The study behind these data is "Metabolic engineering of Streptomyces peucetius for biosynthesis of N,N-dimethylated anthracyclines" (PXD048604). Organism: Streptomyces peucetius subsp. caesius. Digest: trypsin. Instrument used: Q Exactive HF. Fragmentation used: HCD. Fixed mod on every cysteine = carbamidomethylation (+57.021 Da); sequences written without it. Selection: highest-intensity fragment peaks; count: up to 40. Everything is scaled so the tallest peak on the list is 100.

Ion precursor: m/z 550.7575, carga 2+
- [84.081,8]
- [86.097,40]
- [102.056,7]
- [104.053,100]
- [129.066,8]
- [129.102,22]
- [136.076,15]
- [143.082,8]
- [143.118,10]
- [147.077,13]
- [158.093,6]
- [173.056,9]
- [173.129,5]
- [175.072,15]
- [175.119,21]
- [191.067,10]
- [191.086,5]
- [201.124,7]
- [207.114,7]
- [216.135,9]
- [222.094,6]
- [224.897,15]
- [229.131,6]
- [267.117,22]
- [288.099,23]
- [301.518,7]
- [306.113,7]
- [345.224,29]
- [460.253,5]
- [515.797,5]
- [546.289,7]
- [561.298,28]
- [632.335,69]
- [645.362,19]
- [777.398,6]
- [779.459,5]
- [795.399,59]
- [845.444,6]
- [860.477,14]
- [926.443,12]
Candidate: SSMYATDVAR
Posterior probability: 0.99
Modified residues: none | Molecular formula: C45H73N13O17S | Theoretical neutral mass: 1099.4968 Da | Matched intensity: 62% | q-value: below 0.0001 | Taxon: Streptomyces peucetius | Neutral mass: 1099.500 Da
Identified fragments: 175.119 y1, 345.224 y3, 460.253 y4, 561.298 y5, 632.335 y6, 795.399 y7, 926.443 y8, 175.072 b2, 306.113 b3, 158.093 y1-NH3, 229.131 y2-NH3, 777.398 y7-H2O, 288.099 b3-H2O, 147.077 a2, 104.053 imm. M, 136.076 imm. Y